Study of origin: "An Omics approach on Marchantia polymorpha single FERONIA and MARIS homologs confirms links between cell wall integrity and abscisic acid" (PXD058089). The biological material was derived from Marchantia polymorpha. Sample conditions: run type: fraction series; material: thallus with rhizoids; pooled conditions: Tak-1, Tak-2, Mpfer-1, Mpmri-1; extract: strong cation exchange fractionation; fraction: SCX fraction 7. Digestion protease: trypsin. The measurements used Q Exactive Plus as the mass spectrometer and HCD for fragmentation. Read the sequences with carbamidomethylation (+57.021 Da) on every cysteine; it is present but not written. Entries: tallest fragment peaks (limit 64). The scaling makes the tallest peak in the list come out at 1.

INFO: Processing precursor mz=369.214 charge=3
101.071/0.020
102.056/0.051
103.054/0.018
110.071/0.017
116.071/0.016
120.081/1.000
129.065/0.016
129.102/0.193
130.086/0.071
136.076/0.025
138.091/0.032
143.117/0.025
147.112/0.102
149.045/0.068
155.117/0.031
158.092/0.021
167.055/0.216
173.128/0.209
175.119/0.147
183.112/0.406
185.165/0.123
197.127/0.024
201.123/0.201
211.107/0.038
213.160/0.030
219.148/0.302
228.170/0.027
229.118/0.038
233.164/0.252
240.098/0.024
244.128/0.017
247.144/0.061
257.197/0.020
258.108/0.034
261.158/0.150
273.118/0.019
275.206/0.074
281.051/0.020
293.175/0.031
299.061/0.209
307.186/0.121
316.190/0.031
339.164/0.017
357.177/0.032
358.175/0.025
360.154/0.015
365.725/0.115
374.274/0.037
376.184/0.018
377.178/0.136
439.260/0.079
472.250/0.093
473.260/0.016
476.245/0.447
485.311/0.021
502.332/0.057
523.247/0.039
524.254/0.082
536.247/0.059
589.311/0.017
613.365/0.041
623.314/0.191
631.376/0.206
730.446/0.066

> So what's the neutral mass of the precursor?
1104.620 Da [(m/z − 1.00728) × 3].

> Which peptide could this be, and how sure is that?
EVFVEQVKK (very strong, 99%)

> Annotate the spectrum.
147.112: y_1
275.206: y_2
374.274: y_3
502.332: y_4
631.376: y_5
316.190: y_5(2+)
730.446: y_6
365.725: y_6(2+)
439.260: y_7(2+)
293.175: y_7(3+)
229.118: b_2
376.184: b_3
129.102: y_1-H2O
130.086: y_1-NH3
257.197: y_2-H2O
485.311: y_4-NH3
613.365: y_5-H2O
307.186: y_5-H2O(2+)
211.107: b_2-H2O
358.175: b_3-H2O
102.056: a_1
201.123: a_2
339.164: VEQ-H2O internal
357.177: VEQ internal
101.071: immonium Q
120.081: immonium F